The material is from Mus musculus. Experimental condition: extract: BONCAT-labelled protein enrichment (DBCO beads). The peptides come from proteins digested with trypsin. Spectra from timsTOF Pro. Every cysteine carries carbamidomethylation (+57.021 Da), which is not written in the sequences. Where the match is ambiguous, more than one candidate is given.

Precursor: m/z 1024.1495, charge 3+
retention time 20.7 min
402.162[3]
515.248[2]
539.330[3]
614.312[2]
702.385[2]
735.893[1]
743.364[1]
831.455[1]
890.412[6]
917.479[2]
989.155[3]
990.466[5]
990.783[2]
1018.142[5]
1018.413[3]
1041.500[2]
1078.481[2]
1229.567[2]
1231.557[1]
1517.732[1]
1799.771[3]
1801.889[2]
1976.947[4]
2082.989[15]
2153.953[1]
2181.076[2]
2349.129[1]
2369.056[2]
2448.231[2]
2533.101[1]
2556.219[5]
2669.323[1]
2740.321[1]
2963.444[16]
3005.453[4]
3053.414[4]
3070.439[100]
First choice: SGDAAIVEM(ox)VPGKPM(diox)CVESFSQYPPLGR (speculative, 35%)
Explained peaks: b_5 = 402.162; b_6 = 515.248; y_5 = 539.330; b_7 = 614.312; y_6 = 702.385; b_8 = 743.364; y_8 = 917.479; p-18(3+) = 1018.142; y_18(2+) = 1041.500; b_20 = 2153.953; y_19 = 2181.076; b_22 = 2369.056; y_22 = 2556.219; y_23 = 2669.323; y_24 = 2740.321; p = 3070.439